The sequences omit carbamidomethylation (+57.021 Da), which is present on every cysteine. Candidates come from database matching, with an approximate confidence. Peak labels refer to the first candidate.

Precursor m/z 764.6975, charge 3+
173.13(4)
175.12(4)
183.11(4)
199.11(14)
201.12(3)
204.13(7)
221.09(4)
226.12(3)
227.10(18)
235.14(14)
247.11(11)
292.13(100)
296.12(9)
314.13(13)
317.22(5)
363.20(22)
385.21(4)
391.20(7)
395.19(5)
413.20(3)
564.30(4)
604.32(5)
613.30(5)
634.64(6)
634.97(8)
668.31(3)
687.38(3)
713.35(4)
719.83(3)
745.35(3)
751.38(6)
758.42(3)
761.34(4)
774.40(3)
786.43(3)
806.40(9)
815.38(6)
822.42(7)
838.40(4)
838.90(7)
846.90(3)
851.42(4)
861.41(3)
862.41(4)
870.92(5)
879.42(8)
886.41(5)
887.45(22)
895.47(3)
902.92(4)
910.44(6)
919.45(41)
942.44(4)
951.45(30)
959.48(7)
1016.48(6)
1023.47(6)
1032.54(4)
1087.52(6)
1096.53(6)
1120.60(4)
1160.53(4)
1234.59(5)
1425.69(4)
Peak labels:
204.13: y2 +GK
317.22: y3 +L
668.31: y6 +GM[Oxidation]M[Oxidation]
815.38: y7 +F
886.41: y8 +A
1023.47: y9 +H
1160.53: y10 +H
745.35: y13++ +SLE
838.40: y15++ +SV
902.92: y16++ +E
951.45: y17++ +P
292.13: b3 +AGY
391.20: b4 +V
751.38: y7-CH4SO
822.42: y8-CH4SO
959.48: y9-CH4SO
1096.53: y10-CH4SO
1425.69: y13-CH4SO
713.35: y13-CH4SO++
806.40: y15-CH4SO++
870.92: y16-CH4SO++
919.45: y17-CH4SO++
942.44: y17-H2O++
363.20: a4
296.12: int. PES-H2O
314.13: int. PES
413.20: int. VPES
838.90: y15++ iso1
Peptide: AGYVPESVSLEHHAFGM[Oxidation]M[Oxidation]LGK - near certain, 99%
PTMs: oxidation on M17 and oxidation on M18
Elemental formula: C101H154N26O31S2
Calculated mass: 2291.0715 Da
Error: -0.4 ppm
Species: Aliivibrio salmonicida
Neutral mass: 2291.071 Da

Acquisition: Sample organism: Aliivibrio salmonicida LFI1238. Sample details: strain: LFI1238; medium: minimal medium with 1% beta-chitin as sole carbon source; time: mid-exponential phase. For digestion, trypsin was used. Instrument: Q Exactive (fragmentation by HCD).